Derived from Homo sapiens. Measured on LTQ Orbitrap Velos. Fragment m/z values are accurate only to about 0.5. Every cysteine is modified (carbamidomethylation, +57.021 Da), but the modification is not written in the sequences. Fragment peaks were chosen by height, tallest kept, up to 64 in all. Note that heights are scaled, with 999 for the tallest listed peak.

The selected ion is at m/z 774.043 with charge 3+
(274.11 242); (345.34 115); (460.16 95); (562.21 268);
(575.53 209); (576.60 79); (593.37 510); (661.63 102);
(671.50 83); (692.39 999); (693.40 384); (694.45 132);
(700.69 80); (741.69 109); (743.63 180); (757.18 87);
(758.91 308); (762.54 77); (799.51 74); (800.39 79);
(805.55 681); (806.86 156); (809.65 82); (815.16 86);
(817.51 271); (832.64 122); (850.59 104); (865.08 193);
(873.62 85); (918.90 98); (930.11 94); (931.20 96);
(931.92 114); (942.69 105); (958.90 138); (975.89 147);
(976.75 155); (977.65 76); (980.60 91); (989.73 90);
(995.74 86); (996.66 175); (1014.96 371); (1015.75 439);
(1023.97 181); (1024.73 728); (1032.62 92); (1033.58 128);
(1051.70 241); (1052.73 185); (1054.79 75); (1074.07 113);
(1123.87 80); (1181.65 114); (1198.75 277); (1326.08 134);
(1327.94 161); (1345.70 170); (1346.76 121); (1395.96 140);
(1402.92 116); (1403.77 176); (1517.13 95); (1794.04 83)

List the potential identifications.
DTNEDEIYAFFGILVM(ox)TAVR (prob. 0.99)

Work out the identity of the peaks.
m/z 274.11: y2
m/z 345.34: y3
m/z 460.16: y8++ or b4
m/z 562.21: y10++
m/z 575.53: b5 or y5-H2O
m/z 593.37: y5
m/z 692.39: y6
m/z 693.40: y6 13C
m/z 743.63: y13-H2O++
m/z 799.51: b7-H2O
m/z 805.55: y7
m/z 815.16: b14++
m/z 817.51: b7
m/z 873.62: y15++
m/z 918.90: y8
m/z 931.20: y16++
m/z 975.89: y9
m/z 980.60: b8
m/z 995.74: y17++
m/z 1014.96: b18-H2O++
m/z 1023.97: b18++
m/z 1033.58: b9-H2O
m/z 1051.70: b9
m/z 1198.75: b10
m/z 1345.70: b11
m/z 1346.76: b11 13C
m/z 1402.92: b12

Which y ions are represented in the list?
y2, y3, y5, y6, y7, y8, y9, y10, y15, y16 and y17.

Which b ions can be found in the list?
b7, b8, b9, b10, b11, b12, b14 and b18.

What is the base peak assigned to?
The peak at m/z 692.39 is assigned to y6, which represents the last 6 residues (VMTAVR), charge 1+.

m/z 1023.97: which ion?
The peak at m/z 1023.97 comes from b18++, that is, the first 18 residues (DTNEDEIYAFFGILVMTA), charge 2+.